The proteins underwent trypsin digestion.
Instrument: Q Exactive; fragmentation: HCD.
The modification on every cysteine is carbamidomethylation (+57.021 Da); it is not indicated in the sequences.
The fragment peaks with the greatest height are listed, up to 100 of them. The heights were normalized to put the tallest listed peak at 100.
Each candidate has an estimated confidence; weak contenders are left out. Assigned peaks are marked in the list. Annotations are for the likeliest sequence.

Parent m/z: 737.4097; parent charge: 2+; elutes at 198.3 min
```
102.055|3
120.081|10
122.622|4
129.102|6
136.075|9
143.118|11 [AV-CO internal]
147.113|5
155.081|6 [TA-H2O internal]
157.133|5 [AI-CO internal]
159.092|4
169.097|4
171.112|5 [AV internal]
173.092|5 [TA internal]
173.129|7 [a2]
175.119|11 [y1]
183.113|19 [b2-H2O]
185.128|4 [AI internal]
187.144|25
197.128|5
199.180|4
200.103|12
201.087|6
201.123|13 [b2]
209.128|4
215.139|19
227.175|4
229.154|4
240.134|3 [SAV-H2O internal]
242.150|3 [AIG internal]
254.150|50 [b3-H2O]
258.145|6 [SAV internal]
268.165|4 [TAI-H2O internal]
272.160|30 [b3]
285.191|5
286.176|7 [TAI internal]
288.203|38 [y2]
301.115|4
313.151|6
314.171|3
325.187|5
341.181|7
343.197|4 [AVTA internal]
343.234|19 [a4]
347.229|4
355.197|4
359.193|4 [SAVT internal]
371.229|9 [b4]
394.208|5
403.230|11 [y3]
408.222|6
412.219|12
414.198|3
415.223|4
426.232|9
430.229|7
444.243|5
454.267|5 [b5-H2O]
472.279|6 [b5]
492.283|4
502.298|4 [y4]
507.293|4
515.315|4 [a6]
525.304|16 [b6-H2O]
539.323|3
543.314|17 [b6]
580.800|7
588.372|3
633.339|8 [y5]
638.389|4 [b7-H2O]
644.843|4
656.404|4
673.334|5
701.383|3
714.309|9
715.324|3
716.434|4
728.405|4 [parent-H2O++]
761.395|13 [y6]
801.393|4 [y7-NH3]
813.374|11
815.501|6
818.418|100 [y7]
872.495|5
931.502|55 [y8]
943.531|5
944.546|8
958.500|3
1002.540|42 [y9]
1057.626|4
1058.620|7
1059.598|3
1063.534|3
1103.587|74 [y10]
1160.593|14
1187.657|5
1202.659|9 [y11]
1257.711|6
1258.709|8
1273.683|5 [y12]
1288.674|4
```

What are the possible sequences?
LSAVTAIGQMVDLR (99%)